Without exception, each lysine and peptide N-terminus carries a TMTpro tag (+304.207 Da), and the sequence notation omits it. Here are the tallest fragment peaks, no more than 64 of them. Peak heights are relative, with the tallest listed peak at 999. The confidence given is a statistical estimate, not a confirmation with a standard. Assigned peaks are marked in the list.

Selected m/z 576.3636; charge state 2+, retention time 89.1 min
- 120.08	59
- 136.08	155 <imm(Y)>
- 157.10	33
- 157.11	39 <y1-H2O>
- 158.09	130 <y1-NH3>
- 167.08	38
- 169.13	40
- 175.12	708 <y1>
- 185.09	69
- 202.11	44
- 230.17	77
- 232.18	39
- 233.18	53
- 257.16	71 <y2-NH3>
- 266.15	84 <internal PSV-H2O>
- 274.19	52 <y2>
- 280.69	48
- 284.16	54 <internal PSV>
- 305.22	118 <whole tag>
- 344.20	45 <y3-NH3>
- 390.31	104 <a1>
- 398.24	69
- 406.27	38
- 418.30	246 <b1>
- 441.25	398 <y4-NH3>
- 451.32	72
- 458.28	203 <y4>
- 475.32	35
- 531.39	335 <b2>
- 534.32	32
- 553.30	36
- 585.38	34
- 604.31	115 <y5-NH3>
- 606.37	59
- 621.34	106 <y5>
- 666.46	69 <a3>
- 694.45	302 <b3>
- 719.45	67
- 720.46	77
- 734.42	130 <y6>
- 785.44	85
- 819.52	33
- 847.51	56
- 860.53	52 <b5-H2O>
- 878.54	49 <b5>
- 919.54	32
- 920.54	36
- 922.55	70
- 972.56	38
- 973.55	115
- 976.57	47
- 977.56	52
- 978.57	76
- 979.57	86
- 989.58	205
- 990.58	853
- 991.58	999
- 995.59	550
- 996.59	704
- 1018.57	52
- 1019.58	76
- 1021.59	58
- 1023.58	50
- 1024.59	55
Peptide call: ILYPSVR
P(correct): 0.95
Calculated monoisotopic mass: 1150.7035 Da | Explained intensity: 40% | Protein match: Diacylglycerol kinase delta (Dgkd, E9PUQ8) | Organism: Mus musculus | Stretches of unproven order: P4-S5

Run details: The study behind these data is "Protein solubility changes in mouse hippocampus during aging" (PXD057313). The sample was prepared from Mus musculus. Recorded for this sample: run type: fraction series; material: hippocampus; fraction: 10. Digestion was done with trypsin. Fragment spectra were generated by HCD and measured on Orbitrap Exploris 480.